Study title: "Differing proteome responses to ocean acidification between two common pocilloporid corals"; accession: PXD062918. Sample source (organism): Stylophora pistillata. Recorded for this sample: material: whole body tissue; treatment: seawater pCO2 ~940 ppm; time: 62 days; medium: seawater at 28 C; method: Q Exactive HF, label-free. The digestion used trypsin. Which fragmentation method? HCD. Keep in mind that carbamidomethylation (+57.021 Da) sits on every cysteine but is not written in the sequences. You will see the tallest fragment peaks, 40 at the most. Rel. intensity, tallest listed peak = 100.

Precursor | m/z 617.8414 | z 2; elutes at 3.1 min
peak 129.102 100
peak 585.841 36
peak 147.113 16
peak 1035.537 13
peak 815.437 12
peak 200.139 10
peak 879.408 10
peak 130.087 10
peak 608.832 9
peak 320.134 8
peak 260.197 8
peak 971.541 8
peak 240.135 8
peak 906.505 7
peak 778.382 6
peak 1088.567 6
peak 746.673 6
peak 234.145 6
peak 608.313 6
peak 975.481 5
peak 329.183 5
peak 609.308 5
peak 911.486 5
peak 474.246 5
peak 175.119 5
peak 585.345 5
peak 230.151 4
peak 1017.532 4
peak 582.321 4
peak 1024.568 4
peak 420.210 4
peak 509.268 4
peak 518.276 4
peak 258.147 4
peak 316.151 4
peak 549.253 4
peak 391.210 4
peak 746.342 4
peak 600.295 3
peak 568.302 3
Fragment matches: y1 +K at 147.113; y2 +L at 260.197; y7 at 906.505; y8 +E at 1035.537; y8(2+) at 518.276; y9(2+) +K at 582.321; b2 +AK at 200.139; b3 +E at 329.183; b8 at 975.481; b9 +L at 1088.567; y1-H2O at 129.102; y1-NH3 at 130.087; y8-CH4SO at 971.541; y8-H2O at 1017.532; y8-H2O(2+) at 509.268; b5-H2O at 568.302; b8-CH4SO at 911.486; b9-CH4SO at 1024.568; parent-CH4SO(2+) at 585.841; parent-H2O(2+) at 608.832
Match: AKEKEM[Oxidation]EILK
Assignment confidence: 0.99
Alternative assignments: -
Molecular formula: C53H95N13O18S
Calculated mass: 1233.6639 Da
Explained intensity: 70%
Bond coverage: 5 of 9
From protein: Guanylate-binding protein 4 (Gbp4, A0A2B4S5L7)
Organism: Stylophora pistillata
Neutral mass: 1233.668 Da
Order not shown by the fragments: K4-I8